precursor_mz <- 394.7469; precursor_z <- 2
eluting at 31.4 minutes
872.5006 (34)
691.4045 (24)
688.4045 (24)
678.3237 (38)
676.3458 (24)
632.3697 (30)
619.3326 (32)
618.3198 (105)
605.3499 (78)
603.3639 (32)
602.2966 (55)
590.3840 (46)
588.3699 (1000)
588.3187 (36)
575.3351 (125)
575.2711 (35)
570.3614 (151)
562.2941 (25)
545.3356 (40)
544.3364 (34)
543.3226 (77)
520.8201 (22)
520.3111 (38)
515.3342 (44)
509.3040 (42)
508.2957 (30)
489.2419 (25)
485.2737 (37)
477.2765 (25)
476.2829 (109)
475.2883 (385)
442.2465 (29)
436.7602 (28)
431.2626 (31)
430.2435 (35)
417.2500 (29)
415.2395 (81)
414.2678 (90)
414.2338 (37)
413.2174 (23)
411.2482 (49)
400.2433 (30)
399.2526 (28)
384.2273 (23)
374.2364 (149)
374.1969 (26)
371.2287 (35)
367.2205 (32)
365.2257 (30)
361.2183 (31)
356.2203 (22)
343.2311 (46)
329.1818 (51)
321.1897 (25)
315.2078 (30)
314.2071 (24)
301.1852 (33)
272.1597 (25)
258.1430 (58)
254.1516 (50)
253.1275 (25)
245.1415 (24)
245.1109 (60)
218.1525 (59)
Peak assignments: 588.3699 [y6], 475.2883 [y5], 570.3614 [y6-H2O], 374.2364 [y4], 218.1525 [y2], 258.1430 [internal-TGV], 329.1818 [internal-TGVA], 254.1516 [internal-LTG-H2O], 371.2287 [internal-LTGV], 272.1597 [internal-LTG], 314.2071 [b3]
Candidates: {"SILTGVAK": 0.95}
Formula: C35H65N9O11 | Monoisotopic mass: 787.4804 Da | Share of listed intensity explained: 48% | Backbone bonds with an ion: 4 of 7 | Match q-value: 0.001

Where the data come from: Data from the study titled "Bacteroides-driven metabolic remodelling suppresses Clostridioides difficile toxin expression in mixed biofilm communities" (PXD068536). Origin (species): Phocaeicola dorei CL02T00C15. The study asks how Bacteroides species change Clostridioides difficile toxin expression in mixed biofilms. Proteomics compares Phocaeicola (Bacteroides) dorei biofilms grown alone with biofilms co-cultured with C. difficile, three biological replicates each. Sample details: strain: CL02T00C15; medium: SAB+ broth. Digestion protease: trypsin. Mass spectrometer: timsTOF Pro.